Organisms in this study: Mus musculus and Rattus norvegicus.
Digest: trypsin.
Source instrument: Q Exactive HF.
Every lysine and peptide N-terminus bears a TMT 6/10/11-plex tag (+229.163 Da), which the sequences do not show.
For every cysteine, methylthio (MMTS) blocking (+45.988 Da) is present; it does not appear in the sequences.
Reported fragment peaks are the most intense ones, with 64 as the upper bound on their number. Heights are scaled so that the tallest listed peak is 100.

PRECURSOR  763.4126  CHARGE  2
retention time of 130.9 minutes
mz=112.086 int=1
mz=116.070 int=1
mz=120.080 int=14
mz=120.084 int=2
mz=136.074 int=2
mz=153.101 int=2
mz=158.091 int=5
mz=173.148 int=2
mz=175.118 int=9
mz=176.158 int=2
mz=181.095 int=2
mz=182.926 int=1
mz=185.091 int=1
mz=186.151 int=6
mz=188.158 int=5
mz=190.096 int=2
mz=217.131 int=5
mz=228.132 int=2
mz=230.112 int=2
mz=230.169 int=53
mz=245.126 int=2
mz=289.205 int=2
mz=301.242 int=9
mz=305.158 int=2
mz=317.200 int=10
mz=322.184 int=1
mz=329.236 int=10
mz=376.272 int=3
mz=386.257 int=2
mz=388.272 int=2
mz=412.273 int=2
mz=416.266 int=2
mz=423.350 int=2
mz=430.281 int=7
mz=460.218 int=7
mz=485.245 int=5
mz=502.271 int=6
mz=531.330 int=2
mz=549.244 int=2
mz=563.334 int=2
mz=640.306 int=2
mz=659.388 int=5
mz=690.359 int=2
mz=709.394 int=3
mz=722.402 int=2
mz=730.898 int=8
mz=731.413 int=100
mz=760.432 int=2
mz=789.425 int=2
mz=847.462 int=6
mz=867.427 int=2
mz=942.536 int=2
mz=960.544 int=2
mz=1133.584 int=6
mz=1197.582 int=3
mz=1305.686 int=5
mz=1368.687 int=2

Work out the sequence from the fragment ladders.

A neutral mass of 1524.811 Da follows from the precursor at m/z 763.4126 with charge 2+.

Starting from water plus a proton (19.018), the y series reads from the C-terminus:
y1 175.118: +156.100 = R
y2 322.184: +147.066 = F
y? 867.427: +545.243 = a stretch that the mass alone does not identify
y? 1197.582: +330.155 = a stretch that the mass alone does not identify
Taking the last y ion from MH+ leaves 328.24 = V with the terminal +229.16

b ladder, starting at 1.007 for a proton, read from the N-terminus:
b1 329.236: +328.229 = V with the terminal +229.16
b2 430.281: +101.045 = T
b3 531.330: +101.049 = T
b4 659.388: +128.058 = Q
b5 760.432: +101.044 = T
b6 847.462: +87.030 = S
b7 960.544: +113.082 = L/I

The complement of y 322.184 lies 244.10 from b 960.544: possibly M(+15.99) + P

Reading, N- to C-terminus: VTTQTSL[gap 244.10]FR (unresolved stretches are given as masses). I and L are not distinguished.

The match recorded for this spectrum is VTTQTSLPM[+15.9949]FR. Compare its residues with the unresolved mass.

The gap of 244.10 is PM[+15.9949], calculated 244.088.
The peptide's calculated mass is 1524.817 Da.

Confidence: 0.99
Peak labels: 112.086 immonium R-NH3, 120.080 immonium F, 158.091 y1-NH3, 175.118 y1, 230.169 cleaved tag, 301.242 a1, 305.158 y2-NH3, 322.184 y2, 329.236 b1, 412.273 b2-H2O, 430.281 b2, 502.271 y4-CH4SO, 531.330 b3, 549.244 y4-NH3, 659.388 b4, 731.413 precursor-CH4SO^2, 760.432 b5, 847.462 b6, 867.427 y7, 942.536 b7-H2O, 960.544 b7, 1133.584 y10-CH4SO, 1197.582 y10